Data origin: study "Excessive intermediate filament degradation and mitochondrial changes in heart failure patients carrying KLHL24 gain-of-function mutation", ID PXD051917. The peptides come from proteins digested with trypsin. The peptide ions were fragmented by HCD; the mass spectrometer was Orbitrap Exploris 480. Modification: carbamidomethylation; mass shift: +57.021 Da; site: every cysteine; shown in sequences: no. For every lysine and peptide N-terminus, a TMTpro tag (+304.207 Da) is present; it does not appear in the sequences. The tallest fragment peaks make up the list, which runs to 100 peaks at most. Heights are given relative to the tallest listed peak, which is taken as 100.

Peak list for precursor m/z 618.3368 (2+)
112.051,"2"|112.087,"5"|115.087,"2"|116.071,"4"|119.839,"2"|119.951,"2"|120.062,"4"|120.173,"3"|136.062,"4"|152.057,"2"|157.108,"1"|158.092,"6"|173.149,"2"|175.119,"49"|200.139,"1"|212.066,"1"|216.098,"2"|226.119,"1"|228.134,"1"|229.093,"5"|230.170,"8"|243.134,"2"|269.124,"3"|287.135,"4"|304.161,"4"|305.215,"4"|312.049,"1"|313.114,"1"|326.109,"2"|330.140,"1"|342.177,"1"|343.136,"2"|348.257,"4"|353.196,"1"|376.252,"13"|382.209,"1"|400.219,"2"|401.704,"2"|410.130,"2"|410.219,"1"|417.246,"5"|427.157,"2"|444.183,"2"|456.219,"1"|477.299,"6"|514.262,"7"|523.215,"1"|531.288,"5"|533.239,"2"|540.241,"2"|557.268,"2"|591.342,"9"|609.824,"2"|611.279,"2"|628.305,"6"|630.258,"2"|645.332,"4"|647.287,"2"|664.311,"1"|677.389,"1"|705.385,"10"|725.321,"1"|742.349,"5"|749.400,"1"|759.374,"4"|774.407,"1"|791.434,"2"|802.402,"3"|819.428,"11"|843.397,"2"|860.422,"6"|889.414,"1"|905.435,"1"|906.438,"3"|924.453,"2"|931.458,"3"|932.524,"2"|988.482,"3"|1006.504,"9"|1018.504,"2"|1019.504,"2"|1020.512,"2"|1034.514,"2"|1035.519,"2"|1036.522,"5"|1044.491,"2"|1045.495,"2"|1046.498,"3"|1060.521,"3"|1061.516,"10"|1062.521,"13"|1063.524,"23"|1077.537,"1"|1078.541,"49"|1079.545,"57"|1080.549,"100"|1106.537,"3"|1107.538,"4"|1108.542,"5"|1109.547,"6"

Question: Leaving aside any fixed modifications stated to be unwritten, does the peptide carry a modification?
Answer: No reportable modification.

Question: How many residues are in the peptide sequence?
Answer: Its length is 8 residues.

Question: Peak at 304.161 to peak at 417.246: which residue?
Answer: The distance between the peaks is 113.085, which fits the residue mass of leucine or isoleucine (L/I), 113.084.

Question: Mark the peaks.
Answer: immonium R-NH3 at 112.087 | y1-H2O+ at 157.108 | y1-NH3+ at 158.092 | y1+ at 175.119 | y2-NH3+ at 287.135 | y2+ at 304.161 | cleaved tag at 305.215 | TNN internal at 330.140 | NNL internal at 342.177 | NNN internal at 343.136 | a1+ at 348.257 | b1+ at 376.252 | y3-NH3+ at 400.219 | y3+ at 417.246 | TNNN internal at 444.183 | NNNL internal at 456.219 | b2+ at 477.299 | y4-NH3+ at 514.262 | y4+ at 531.288 | b3+ at 591.342 | parent-NH3++ at 609.824 | y5-NH3+ at 628.305 | y5+ at 645.332 | a4+ at 677.389 | b4+ at 705.385 | y6-NH3+ at 742.349 | y6+ at 759.374 | a5+ at 791.434 | b5-NH3+ at 802.402 | b5+ at 819.428 | y7-NH3+ at 843.397 | y7+ at 860.422

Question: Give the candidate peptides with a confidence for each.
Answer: ATNNNLER - almost certain

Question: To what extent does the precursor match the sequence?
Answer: With a calculated m/z of 618.3368, the error comes to 0.0 ppm.

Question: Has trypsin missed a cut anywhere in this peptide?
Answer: None present.